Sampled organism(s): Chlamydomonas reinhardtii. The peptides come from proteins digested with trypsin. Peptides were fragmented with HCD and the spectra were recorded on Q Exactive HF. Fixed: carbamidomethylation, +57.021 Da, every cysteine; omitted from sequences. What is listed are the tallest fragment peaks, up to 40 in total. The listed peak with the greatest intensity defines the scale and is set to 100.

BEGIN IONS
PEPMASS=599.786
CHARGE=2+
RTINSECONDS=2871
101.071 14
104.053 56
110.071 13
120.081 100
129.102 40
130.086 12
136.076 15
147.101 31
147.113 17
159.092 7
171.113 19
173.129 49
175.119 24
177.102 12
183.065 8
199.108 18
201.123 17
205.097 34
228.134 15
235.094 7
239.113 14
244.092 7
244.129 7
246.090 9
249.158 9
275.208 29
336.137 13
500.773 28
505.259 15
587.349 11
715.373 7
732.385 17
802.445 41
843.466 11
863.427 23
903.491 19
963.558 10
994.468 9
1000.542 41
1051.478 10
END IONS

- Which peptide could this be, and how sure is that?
  FGMMNLDDKK
Reliability: very high, 99%

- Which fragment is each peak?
  104.053 [imm. M], 120.081 [imm. F], 129.102 [y1-H2O], 130.086 [y1-NH3], 147.113 [y1], 177.102 [a2], 205.097 [b2], 228.134 [internal NL], 244.129 [internal DK], 246.090 [internal MN], 275.208 [y2], 336.137 [b3], 505.259 [y4], 732.385 [y6], 863.427 [y7], 994.468 [y8], 1051.478 [y9]

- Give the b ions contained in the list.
  b2 and b3.

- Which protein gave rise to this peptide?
  MIR domain-containing protein (CHLRE_16g665450v5, A0A2K3CTW4), residues 1091 to 1100.

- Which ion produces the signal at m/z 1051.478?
  Ion y9 is the peak at m/z 1051.478: the last 9 residues (GMMNLDDKK), charge 1+.

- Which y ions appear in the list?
  y1, y2, y4, y6, y7, y8 and y9.